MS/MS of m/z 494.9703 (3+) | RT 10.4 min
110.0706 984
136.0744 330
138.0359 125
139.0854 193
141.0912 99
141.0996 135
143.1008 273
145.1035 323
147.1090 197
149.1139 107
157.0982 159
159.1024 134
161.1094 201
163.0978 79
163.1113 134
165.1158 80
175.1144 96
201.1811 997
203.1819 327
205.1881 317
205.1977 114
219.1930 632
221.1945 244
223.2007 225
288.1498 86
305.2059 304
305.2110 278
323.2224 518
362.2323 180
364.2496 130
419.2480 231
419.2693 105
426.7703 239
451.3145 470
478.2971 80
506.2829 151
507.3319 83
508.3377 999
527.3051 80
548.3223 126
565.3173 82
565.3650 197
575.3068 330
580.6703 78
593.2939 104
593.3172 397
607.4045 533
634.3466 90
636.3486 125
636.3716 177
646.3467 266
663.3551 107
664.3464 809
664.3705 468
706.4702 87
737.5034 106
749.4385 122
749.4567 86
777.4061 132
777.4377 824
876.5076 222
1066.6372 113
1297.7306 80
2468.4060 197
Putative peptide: (itraq8)-GGSSALVVGK(itraq8), confident, 99%
Modifications: an iTRAQ 8-plex tag on the N-terminus and an iTRAQ 8-plex tag on K10
Calculated mass: 1481.9027 Da
Precursor error: -9.2 ppm
Explained intensity: 37%
Backbone bonds with an ion: 9 of 9
From protein: Protein EXORDIUM-like (Ahy_B03g062233, A0A444ZTG2)
Location: 94-103
Organism: Arachis hypogaea
Precursor neutral mass: 1481.889 Da
Ions assigned:
110.0706 984 unassigned
136.0744 330 unassigned
138.0359 125 unassigned
139.0854 193 unassigned
141.0912 99 unassigned
141.0996 135 unassigned
143.1008 273 unassigned
145.1035 323 unassigned
147.1090 197 unassigned
149.1139 107 unassigned
157.0982 159 unassigned
159.1024 134 unassigned
161.1094 201 unassigned
163.0978 79 unassigned
163.1113 134 unassigned
165.1158 80 unassigned
175.1144 96 unassigned
201.1811 997 unassigned
203.1819 327 unassigned
205.1881 317 unassigned
205.1977 114 unassigned
219.1930 632 unassigned
221.1945 244 unassigned
223.2007 225 unassigned
288.1498 86 unassigned
305.2059 304 unassigned
305.2110 278 whole tag
323.2224 518 unassigned
362.2323 180 b1
364.2496 130 unassigned
419.2480 231 b2
419.2693 105 unassigned
426.7703 239 unassigned
451.3145 470 y1
478.2971 80 a3
506.2829 151 b3
507.3319 83 unassigned
508.3377 999 y2
527.3051 80 unassigned
548.3223 126 unassigned
565.3173 82 a4
565.3650 197 unassigned
575.3068 330 b4-H2O
580.6703 78 unassigned
593.2939 104 unassigned
593.3172 397 b4
607.4045 533 y3
634.3466 90 unassigned
636.3486 125 unassigned
636.3716 177 unassigned
646.3467 266 b5-H2O
663.3551 107 unassigned
664.3464 809 b5
664.3705 468 unassigned
706.4702 87 y4
737.5034 106 unassigned
749.4385 122 a6
749.4567 86 unassigned
777.4061 132 unassigned
777.4377 824 b6
876.5076 222 b7
1066.6372 113 unassigned
1297.7306 80 unassigned
2468.4060 197 unassigned

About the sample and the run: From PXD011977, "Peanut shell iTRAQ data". Organism: Arachis hypogaea. Sample details: run type: fraction series; material: shell; extract: high-pH reversed-phase peptide fraction; itraq channels: mixed treatment conditions. Cleavage enzyme: trypsin. The spectra were recorded on TripleTOF 5600.